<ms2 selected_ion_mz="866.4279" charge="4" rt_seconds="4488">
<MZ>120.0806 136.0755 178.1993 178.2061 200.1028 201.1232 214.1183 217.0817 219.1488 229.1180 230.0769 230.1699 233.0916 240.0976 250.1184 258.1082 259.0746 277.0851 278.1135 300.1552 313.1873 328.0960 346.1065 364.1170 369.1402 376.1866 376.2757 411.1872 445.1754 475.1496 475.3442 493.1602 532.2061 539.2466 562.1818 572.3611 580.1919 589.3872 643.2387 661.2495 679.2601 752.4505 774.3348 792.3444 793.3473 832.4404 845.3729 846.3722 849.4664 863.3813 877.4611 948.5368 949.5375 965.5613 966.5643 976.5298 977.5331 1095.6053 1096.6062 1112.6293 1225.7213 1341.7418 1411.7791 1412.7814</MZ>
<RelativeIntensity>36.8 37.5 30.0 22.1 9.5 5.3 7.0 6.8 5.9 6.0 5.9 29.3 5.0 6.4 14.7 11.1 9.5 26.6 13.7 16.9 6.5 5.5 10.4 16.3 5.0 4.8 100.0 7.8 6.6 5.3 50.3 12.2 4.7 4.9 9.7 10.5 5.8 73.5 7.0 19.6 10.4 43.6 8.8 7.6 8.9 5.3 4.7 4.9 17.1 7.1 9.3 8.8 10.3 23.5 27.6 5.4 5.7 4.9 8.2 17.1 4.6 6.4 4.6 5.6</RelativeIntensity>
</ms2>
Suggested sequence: SEM(ox)ESVLAQLDNYGQQELADLFVNYNVK(tmt) [0.99]
Mods: oxidation on M3 and a TMT 6/10/11-plex tag on K28 | Molecular formula: C149[13C]4H237N36[15N]O52S | Calculated monoisotopic mass: 3461.6864 Da | Precursor mass error: -1.1 ppm | Matched intensity: 84% | Backbone bonds with an ion: 15 of 27 | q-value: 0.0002 | Measured neutral mass: 3461.682 Da | Residues the ladder does not order: S1-E2, Q9-L18, A19-D20, V23-N24
Ion assignments: 120.0806 F immonium, 136.0755 Y immonium, 200.1028 internal-AQ, 201.1232 internal-LD-CO, 214.1183 internal-VN, 217.0817 b2, 229.1180 internal-LD, 230.0769 internal-DN, 230.1699 cleaved tag, 240.0976 internal-QE-H2O, 250.1184 internal-NY-CO, 258.1082 internal-QE, 259.0746 internal-EM(ox)-H2O, 277.0851 internal-EM(ox), 278.1135 internal-NY, 300.1552 internal-LAD, 313.1873 internal-LAQ, 346.1065 b3-H2O, 364.1170 b3, 376.1866 internal-DLF, 376.2757 y1, 475.1496 b4-H2O, 475.3442 y2, 493.1602 b4, 562.1818 b5-H2O, 572.3611 y3-NH3, 580.1919 b5, 589.3872 y3, 661.2495 b6-H2O, 679.2601 b6, 752.4505 y4, 774.3348 b7-H2O, 792.3444 b7, 845.3729 b8-H2O, 846.3722 b8-H2O 13C, 849.4664 y5-NH3, 863.3813 b8, 948.5368 y6-NH3, 949.5375 y6-NH3 13C, 965.5613 y6, 966.5643 y6 13C, 1095.6053 y7-NH3, 1112.6293 y7, 1225.7213 y8, 1411.7791 y10, 1412.7814 y10 13C

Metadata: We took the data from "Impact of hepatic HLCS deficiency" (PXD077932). Sample organism: Mus musculus. Conditions of this sample: run type: fraction series; material: liver; genotype: Hlcs floxed; time: 24 h fasted; tmt mix: eGFP-injected control and iCre-injected Hlcs liver knockout; fraction: 1. Protein cleavage by trypsin. Instrument: Orbitrap Fusion Lumos (fragmentation by HCD).